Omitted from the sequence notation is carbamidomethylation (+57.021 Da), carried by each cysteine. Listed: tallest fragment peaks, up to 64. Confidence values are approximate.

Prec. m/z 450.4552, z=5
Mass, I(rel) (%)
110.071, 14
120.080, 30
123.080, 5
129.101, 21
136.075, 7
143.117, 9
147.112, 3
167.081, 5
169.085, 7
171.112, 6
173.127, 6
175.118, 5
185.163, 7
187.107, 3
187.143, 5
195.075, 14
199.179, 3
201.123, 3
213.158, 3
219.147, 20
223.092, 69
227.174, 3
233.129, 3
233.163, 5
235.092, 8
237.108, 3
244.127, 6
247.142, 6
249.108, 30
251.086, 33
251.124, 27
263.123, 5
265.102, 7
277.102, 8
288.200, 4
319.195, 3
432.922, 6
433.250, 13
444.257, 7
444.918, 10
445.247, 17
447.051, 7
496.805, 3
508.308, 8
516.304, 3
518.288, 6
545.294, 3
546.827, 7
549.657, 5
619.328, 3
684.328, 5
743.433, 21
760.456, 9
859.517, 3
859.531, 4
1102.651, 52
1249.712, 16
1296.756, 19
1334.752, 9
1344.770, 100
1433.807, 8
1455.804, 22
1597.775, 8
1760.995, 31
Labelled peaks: [(110.071, "immonium H"), (175.118, "y1+"), (288.200, "y2+"), (432.922, "y12+++"), (447.051, "precursor-NH3^5"), (516.304, "y14+++"), (518.288, "y4+"), (684.328, "b6-H2O+"), (743.433, "y6+"), (1296.756, "y12+"), (1433.807, "y13+"), (1760.995, "y16+")]
Likeliest peptide: QM[Oxidation]VIDVLHPGKATVPKTEIR
Probability correct: 90%
Modified residues: oxidation on M2
Formula: C99H170N28O29S
Bond coverage: 8 of 19
Precursor neutral mass: 2247.240 Da
Order not fixed by the main ion series: Q1-I4, D5-V6, P9-V14, P15-K16, T17-E18

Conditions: The study's record names Homo sapiens and Mus musculus. For digestion, trypsin was used. The software merged each recognised isotope cluster into one peak at charge 1.